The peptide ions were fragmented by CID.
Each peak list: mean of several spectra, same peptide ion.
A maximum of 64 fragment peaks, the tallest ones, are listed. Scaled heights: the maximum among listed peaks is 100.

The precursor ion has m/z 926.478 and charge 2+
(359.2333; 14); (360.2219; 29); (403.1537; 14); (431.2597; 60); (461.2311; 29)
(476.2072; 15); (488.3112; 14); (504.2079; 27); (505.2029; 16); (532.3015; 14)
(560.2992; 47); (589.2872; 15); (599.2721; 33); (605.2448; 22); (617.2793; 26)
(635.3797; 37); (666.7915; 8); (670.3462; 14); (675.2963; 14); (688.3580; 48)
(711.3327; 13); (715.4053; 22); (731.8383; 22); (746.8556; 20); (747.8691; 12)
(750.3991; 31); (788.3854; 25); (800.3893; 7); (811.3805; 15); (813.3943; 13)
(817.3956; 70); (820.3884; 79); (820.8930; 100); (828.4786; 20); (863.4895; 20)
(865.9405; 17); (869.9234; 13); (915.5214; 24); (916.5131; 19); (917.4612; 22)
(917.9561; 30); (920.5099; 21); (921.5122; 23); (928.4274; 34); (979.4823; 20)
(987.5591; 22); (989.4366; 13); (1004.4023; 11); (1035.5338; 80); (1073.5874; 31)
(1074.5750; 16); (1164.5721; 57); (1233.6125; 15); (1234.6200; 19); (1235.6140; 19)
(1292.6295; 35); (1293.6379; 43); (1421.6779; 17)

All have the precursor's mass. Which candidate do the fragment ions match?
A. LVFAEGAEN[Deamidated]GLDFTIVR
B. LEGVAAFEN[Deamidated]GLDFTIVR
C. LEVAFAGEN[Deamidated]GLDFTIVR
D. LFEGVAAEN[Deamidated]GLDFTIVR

It's A: LVFAEGAEN[Deamidated]GLDFTIVR.

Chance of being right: 99%
Assigned peaks: 488.31 = y4, 635.38 = y5 +F, 750.40 = y6 +D, 863.49 = y7 +L, 920.51 = y8 +G, 1035.53 = y9 +N[Deamidated], 1164.57 = y10 +E, 1235.61 = y11 +A, 1292.63 = y12 +G, 1421.68 = y13 +E, 711.33 = y13++, 746.86 = y14++ +A, 820.39 = y15++ +F, 869.92 = y16++ +V, 360.22 = b3 +LVF, 431.26 = b4 +A, 560.30 = b5 +E, 688.36 = b7 +GA, 817.40 = b8 +E, 989.44 = b10 +N[Deamidated]G, 811.38 = y15-H2O++, 670.35 = b7-H2O, 532.30 = a5, 917.46 = parent-H2O++, 917.96 = parent-NH3++, 820.89 = y15++ isotope, 921.51 = y8 isotope, 1293.64 = y12 isotope